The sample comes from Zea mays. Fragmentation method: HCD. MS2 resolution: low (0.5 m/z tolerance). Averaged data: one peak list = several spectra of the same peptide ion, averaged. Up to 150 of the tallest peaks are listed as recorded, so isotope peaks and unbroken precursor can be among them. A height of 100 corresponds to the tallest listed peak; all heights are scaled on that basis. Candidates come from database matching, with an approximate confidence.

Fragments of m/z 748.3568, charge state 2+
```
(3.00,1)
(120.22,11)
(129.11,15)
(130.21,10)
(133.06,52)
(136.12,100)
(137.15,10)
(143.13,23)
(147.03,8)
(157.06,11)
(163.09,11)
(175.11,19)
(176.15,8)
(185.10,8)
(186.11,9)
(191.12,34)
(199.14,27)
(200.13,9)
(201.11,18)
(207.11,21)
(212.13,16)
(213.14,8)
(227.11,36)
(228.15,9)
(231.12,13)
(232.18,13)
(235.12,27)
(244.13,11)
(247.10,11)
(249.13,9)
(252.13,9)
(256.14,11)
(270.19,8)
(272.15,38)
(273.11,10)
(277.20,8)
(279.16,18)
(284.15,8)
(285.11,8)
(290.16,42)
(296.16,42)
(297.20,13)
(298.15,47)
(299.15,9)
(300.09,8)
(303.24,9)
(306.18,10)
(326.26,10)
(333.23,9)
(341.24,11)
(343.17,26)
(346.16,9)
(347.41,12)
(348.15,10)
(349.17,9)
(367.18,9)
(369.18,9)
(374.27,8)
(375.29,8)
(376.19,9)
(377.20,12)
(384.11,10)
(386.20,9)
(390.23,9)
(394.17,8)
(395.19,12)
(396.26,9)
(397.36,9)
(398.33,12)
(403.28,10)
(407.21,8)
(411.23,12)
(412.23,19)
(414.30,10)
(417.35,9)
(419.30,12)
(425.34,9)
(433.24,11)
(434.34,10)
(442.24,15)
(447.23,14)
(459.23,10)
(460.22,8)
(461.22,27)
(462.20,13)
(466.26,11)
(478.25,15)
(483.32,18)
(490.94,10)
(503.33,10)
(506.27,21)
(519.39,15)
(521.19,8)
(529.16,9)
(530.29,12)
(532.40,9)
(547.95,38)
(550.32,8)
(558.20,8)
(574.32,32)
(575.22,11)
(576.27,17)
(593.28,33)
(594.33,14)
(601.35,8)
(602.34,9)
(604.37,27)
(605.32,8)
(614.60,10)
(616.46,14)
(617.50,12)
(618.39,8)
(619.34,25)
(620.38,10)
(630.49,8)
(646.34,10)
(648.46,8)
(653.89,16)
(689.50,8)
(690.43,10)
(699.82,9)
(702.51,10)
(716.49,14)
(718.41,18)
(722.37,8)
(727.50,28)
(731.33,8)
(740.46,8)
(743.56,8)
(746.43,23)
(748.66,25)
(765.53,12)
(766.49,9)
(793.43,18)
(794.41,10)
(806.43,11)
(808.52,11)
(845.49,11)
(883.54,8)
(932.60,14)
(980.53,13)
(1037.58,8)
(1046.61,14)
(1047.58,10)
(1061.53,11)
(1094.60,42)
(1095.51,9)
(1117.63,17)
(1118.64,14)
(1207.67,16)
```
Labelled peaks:
  133.06 y1 +N
  296.16 y2 +Y
  367.18 y3 +A
  593.28 y5 +PE
  143.13 b2 +AA
  272.15 b3 +E
  343.17 b4 +A
  506.27 b5 +Y
  619.34 b6 +L
  718.41 b7 +V
  279.16 y2-NH3
  576.27 y5-NH3
  601.35 b6-H2O
  244.13 a3
  478.25 a5 or y4-H2O
  136.12 imm Y
  594.33 y5 isotope
  620.38 b6 isotope
Top candidate: AAEAYLVANPEAYN (0.99)
Theoretical neutral mass: 1494.6991 Da; Share of listed intensity explained: 22%; Cleavages seen: 10 of 13; Order taken from the database: A8-N9, P10-E11